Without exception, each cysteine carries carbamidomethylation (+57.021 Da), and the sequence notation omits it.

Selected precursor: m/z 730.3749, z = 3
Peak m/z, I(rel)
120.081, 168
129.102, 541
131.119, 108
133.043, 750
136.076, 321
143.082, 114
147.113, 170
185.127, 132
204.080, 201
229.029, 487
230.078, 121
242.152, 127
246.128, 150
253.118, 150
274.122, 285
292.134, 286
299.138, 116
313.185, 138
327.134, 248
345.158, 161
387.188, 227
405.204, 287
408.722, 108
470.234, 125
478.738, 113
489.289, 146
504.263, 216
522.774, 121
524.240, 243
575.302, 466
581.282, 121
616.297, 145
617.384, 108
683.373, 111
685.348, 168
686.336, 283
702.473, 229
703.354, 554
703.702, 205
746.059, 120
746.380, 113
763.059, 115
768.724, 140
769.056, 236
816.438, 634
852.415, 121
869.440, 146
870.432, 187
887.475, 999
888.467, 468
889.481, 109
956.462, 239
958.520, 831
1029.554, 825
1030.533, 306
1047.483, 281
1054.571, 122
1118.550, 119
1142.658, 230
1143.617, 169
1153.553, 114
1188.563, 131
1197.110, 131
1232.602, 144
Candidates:
- QKLEETSACLAAALQAVEEK | secure
Modified residues: only the fixed ones | Molecular formula: C92H157N25O34S | Error: -0.8 ppm | Bonds covered: 10 of 19 | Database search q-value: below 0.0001 | Source protein: Caskin-1 (CASKIN1, Q8WXD9) | Position in protein: 1371-1390
Assignments:
129.102,y1-H2O
133.043,C(cam) immonium
143.082,internal-AA
147.113,y1
185.127,internal-LA
246.128,internal-CL-CO
274.122,internal-CL
313.185,internal-ALQ
345.158,internal-ACL
387.188,y3-H2O
405.204,y3
408.722,y7++
504.263,y4
524.240,b9++
575.302,y5
616.297,b11++
685.348,y6-H2O
686.336,y6-NH3
703.354,y6
816.438,y7
869.440,b8-H2O
870.432,b8-NH3
887.475,y8
958.520,y9
1029.554,y10
1047.483,b9
1142.658,y11

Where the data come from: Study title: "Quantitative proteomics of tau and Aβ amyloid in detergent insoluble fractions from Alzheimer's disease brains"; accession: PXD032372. Organism: Homo sapiens. Sample conditions: material: frontal cortex; clinical group: Alzheimer's disease. Proteins were digested with trypsin. The instrument was Orbitrap Eclipse, and the fragmentation method was HCD.